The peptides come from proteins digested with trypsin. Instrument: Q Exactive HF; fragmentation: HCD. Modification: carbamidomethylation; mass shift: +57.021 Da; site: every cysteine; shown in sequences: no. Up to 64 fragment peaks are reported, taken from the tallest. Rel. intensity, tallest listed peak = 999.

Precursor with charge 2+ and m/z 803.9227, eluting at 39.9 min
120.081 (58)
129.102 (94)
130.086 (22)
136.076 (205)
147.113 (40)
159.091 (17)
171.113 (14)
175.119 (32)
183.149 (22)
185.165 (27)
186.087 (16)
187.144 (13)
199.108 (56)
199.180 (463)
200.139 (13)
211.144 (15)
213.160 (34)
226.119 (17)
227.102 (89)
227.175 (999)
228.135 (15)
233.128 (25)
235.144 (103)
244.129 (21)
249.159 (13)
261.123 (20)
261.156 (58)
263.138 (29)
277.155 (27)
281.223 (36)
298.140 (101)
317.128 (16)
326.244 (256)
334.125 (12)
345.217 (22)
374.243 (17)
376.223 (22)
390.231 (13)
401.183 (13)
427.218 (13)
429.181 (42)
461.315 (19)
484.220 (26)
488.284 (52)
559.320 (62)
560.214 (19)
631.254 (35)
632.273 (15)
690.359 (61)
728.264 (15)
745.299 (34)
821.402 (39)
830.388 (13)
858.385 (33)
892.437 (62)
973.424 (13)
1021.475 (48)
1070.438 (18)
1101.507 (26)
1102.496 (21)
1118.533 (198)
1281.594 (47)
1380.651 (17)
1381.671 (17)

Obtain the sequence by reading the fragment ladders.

The 2+ precursor at m/z 803.9227 corresponds to a neutral mass of 1605.831 Da.

Starting from water plus a proton (19.018), the y series reads from the C-terminus:
y1 147.113: +128.095 = K
y2 261.156: +114.043 = N
y3 374.243: +113.087 = L/I
y4 488.284: +114.041 = N
y5 559.320: +71.036 = A
y6 690.359: +131.039 = M
y7 821.402: +131.043 = M
y8 892.437: +71.035 = A
y9 1021.475: +129.038 = E
y10 1118.533: +97.058 = P
y11 1281.594: +163.061 = Y
What is left from the last y ion to MH+: 325.24 = a gap of unknown composition

b ions read from the N-terminal end; the starting point is a proton (1.007):
b2 227.175: +226.168 = perhaps L/I + L/I
b3 326.244: +99.069 = V

So far the sequence reads [226.168 Da]VYPEAMMANLNK, with masses in place of the unread parts. Any L could be I.

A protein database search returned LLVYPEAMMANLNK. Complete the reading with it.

- LL: calculated 226.168, observed 226.168
Total: 1605.826 Da calculated, 1605.831 Da from the precursor.

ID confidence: 99%
Fragment assignments: b(2) (227.175); a(2) (199.180); b(3) (326.244); immonium Y (136.076); y(10) (1118.533); int. VY-CO (235.144); int. PEA (298.140); y(1)-H2O (129.102); int. PE (227.102); y(8) (892.437); y(5) (559.320); y(6) (690.359); y(2) (261.156); int. PE-CO (199.108); y(4) (488.284); y(9) (1021.475); y(11) (1281.594); int. PEAM (429.181); y(1) (147.113); y(7) (821.402); int. PEAMMA (631.254); int. LV (213.160); int. VY (263.138); int. LV-CO (185.165); y(10)-NH3 (1101.507); int. YP-CO (233.128); y(1)-NH3 (130.086); int. LVY (376.223); y(2)-NH3 (244.129); int. YP (261.123); y(3) (374.243); int. MAN (317.128); int. AN (186.087); int. NL (228.135); int. NL-CO (200.139); int. AMM (334.125)